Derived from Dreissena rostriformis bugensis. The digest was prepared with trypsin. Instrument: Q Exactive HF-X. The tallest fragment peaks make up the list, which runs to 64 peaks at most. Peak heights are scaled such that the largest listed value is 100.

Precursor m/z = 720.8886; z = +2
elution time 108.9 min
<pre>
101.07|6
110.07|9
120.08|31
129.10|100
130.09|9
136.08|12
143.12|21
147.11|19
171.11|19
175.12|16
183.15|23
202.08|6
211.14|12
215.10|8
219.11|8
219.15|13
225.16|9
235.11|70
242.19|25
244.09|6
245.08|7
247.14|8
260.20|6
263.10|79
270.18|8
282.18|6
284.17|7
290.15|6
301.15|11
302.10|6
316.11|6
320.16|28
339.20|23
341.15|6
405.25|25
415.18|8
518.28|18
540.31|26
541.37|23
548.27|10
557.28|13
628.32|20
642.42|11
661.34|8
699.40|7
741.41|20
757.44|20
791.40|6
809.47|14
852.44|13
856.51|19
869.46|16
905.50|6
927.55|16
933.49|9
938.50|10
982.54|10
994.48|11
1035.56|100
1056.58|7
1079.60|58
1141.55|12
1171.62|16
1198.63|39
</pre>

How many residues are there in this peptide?
Residues: 12.

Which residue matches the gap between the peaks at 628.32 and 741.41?
Subtraction gives 113.09, which matches the residue mass of leucine or isoleucine (L/I) (113.08).

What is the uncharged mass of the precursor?
1439.763 Da, obtained as 2 × (m/z − 1.00728).

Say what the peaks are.
  129.10 y1-H2O
  263.10 b2
  235.11 a2
  1079.60 y9
  120.08 imm. F
  540.31 y9++
  339.20 int. PLQ
  741.41 y6
  628.32 y5
  147.11 y1
  869.46 y7
  557.28 y4
  852.44 y7-NH3
  982.54 y8
  130.09 y1-NH3
  110.07 imm. H
  284.17 y2
  101.07 imm. Q

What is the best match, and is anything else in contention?
DFVPLQLAC[+57.0215]LHK
Probability correct: 0.99

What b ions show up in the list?
b2.

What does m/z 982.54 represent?
Assignment for m/z 982.54: y8, i.e. the last 8 residues (LQLACLHK), charge 1+.